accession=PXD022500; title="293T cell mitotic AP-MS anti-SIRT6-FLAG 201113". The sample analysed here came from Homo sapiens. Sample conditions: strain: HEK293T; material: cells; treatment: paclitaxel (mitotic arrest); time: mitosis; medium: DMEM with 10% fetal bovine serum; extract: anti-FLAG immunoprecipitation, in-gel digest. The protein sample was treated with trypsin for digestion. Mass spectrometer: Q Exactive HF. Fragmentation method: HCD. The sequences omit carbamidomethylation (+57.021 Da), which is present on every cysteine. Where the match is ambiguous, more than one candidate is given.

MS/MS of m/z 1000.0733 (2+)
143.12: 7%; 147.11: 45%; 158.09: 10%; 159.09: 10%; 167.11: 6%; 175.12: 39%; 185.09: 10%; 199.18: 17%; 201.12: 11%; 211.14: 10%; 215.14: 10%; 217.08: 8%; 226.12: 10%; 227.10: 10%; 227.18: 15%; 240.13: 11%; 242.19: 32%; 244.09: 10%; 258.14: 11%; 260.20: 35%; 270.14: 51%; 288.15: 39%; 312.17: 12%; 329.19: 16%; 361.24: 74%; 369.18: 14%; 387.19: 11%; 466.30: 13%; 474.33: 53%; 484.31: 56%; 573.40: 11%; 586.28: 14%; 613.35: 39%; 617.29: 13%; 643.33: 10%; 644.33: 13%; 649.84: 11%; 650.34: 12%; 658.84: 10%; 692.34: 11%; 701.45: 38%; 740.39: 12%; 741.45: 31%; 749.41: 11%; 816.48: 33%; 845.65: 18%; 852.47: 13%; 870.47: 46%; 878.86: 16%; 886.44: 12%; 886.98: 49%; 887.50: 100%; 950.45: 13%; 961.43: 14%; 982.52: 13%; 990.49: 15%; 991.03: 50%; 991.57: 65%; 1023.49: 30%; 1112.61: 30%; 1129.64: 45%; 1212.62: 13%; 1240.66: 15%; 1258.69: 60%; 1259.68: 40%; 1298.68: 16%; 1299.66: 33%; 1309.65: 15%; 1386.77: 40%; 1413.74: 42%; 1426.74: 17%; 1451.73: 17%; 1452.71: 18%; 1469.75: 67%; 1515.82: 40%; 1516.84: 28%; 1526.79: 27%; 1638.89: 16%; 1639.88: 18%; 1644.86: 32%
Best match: LLKEEKEELADQVLTLK (99%)
Precursor mass error: +3.6 ppm
Backbone bonds with an ion: 14 of 16
Organism: Homo sapiens
Annotated peaks:
- 147.11: y1
- 260.20: y2
- 361.24: y3
- 474.33: y4
- 573.40: y5
- 701.45: y6
- 816.48: y7
- 1129.64: y10
- 1258.69: y11
- 1386.77: y12
- 1515.82: y13
- 1644.86: y14
- 886.98: y15++
- 227.18: b2
- 484.31: b4
- 613.35: b5
- 741.45: b6
- 1112.61: b9
- 1298.68: b11
- 649.84: b11++
- 1426.74: b12
- 1638.89: b14
- 870.47: b15++
- 242.19: y2-H2O
- 1240.66: y11-H2O
- 749.41: y13-H2O++
- 466.30: b4-H2O
- 852.47: b7-H2O
- 982.52: b8-NH3
- 199.18: a2
- 991.57: parent-NH3++
- 215.14: int(LT)
- 240.13: int(KE-H2O)
- 244.09: int(DQ)
- 258.14: int(KE)
- 369.18: int(KEE-H2O)
- 387.19: int(KEE)
- 1639.88: b14 13C